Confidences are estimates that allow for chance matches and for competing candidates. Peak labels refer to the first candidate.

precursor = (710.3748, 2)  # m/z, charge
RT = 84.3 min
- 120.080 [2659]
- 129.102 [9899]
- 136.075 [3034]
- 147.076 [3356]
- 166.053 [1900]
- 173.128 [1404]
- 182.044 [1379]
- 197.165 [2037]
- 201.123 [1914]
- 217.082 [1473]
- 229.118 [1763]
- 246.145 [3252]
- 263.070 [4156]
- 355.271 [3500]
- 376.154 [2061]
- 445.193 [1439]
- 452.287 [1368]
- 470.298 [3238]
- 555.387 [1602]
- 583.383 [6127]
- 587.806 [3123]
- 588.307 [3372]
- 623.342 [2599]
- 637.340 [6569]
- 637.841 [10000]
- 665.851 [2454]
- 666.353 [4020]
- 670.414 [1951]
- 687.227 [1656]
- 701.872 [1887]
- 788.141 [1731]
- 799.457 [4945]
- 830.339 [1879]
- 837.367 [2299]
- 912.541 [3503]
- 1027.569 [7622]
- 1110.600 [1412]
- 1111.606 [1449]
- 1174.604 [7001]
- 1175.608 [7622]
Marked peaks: y2 +GA 147.076; y3 +V 246.145; y8 837.367; b3 +KLL 355.271; b4 +D 470.298; b5 +I 583.383; b6 +S 670.414; b7 +E 799.457; b8 +L 912.541; b9 +D 1027.569; b10 +M(+15.99) 1174.604; b10 2+ 587.806; b11 2+ +V 637.340; b12 2+ +G 665.851; b4-H2O 452.287; b10-CH4SO 1110.600; a5 555.387; int. IS-CO 173.128; int. IS 201.123; int. SE 217.082; int. LD 229.118; int. DM(+15.99) 263.070; int. LDM(+15.99) 376.154; int. DISE 445.193; b10 2+ isotope 588.307; b11 2+ isotope 637.841; b10-CH4SO isotope 1111.606; b10 isotope 1175.608
Sequence: KLLDISELDM(+15.99)VGA - near certain, 99%
Modifications: oxidation on M10
Elemental formula: C61H106N14O22S
Calculated monoisotopic mass: 1418.7327 Da
Mass error: +1.7 ppm
Bond coverage: 10 of 12
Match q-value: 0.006
Protein: Negative elongation factor A (NELFA, Q9H3P2)
Taxon: Homo sapiens
Neutral mass: 1418.735 Da
Stretches of unproven order: K1-L3

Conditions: Organism: Homo sapiens. Sample conditions: run type: fraction series; strain: SK-N-MC expressing HLA-A*02:01; material: cells; health: Ewing sarcoma; treatment: interferon gamma; dose: 100 IU/mL; time: 24 h; extract: HLA class I peptides (bb7.2 immunoprecipitation); fraction: 1. Enzyme: none (no digestion step). Acquired on Orbitrap Fusion with HCD.